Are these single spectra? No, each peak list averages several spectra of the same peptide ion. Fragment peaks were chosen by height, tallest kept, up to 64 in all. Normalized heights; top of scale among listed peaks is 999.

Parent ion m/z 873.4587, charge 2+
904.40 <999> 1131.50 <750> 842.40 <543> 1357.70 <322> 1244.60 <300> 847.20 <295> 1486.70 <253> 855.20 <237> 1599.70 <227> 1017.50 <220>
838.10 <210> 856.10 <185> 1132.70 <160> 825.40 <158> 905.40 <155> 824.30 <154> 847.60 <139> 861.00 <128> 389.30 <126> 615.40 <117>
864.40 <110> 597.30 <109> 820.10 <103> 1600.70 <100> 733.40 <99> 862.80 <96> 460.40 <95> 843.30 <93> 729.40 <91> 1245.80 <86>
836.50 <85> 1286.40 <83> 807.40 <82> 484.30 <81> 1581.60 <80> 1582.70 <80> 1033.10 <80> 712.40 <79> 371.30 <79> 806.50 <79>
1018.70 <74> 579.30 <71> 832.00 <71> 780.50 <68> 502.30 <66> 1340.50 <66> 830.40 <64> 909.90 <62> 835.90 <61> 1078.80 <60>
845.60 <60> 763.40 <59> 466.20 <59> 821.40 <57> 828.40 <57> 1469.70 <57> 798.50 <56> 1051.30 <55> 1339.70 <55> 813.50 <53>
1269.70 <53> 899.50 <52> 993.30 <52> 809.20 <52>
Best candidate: DATTLINIGNC(cam)LAELK
Certainty: 99%
Also possible: none
PTMs: carbamidomethylation on C11; Formula: C74H128N20O26S; Matched intensity: 62%; Backbone bonds with an ion: 12 of 15
Peak assignments: y8 = 904.40 | y10 = 1131.50 | b8 = 842.40 | y12 = 1357.70 | y11 = 1244.60 | b14 = 1486.70 | b15 = 1599.70 | y9 = 1017.50 | y10 13C = 1132.70 | b8-17 = 825.40 | y8 13C = 905.40 | y3 = 389.30 | b6 = 615.40 | prec-18^2 = 864.40 | b6-18 = 597.30 | b15 13C = 1600.70 | y6 = 733.40 | y4 = 460.40 | b8 13C = 843.30 | b7 = 729.40 | b5-18 = 484.30 | b7-17 = 712.40 | y14^2 = 780.50 | b5 = 502.30 | y7-17 = 830.40 | b14-17 = 1469.70 | b12-17 = 1269.70 | b9 = 899.50

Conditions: Species: Schizosaccharomyces pombe. Fragmentation = CID. Fragment masses are of low resolution, good to about 0.5 m/z.